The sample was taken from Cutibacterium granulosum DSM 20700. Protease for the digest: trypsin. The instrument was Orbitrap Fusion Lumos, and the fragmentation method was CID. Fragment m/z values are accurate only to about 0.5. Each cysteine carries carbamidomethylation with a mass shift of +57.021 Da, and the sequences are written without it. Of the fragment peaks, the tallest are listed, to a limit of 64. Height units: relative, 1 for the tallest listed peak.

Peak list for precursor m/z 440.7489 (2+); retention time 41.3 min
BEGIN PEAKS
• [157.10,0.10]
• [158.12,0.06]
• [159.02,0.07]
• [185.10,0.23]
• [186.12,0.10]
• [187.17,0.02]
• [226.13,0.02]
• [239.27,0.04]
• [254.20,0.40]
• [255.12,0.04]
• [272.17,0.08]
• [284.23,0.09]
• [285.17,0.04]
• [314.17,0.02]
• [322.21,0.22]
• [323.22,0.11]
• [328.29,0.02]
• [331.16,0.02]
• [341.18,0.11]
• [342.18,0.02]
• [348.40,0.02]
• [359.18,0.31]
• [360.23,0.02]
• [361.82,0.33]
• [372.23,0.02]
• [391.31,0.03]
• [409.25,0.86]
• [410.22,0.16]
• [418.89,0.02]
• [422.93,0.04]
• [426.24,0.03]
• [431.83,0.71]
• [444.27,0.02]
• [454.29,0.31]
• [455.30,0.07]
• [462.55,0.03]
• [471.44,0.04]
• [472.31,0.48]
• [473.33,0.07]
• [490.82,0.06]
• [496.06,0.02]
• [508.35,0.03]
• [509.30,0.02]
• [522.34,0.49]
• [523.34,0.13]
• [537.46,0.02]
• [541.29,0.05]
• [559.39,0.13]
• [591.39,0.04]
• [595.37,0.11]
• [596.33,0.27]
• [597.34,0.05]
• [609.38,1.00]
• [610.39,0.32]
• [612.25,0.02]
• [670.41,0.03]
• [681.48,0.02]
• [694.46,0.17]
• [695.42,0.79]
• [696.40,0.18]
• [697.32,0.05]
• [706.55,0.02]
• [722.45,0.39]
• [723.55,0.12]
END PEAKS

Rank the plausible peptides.
GTISLSFR
Est. probability: 0.99

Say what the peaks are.
y1-H2O+ 157.10; b2+ 159.02; b3-H2O+ 254.20; b3+ 272.17; y2+ 322.21; b4-H2O+ 341.18; b4+ 359.18; b4+ isotope 360.23; y6++ 361.82; y3-H2O+ 391.31; y3+ 409.25; y3+ isotope 410.22; prec-H2O++ 431.83; a5+ 444.27; b5-H2O+ 454.29; b5-H2O+ isotope 455.30; b5+ 472.31; b5+ isotope 473.33; y4+ 522.34; y4+ isotope 523.34; b6-H2O+ 541.29; b6+ 559.39; y5-H2O+ 591.39; y5+ 609.38; y5+ isotope 610.39; y6+ 722.45; y6+ isotope 723.55

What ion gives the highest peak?
m/z 609.38 = y5+; the last 5 residues (SLSFR), charge 1+.

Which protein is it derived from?
ParB-like N-terminal domain-containing protein (L860_06800, A0A9X5LTC9), residues 296 to 303; it is shared, with other genes numbering 1.

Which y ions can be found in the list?
y2, y3, y4, y5 and y6.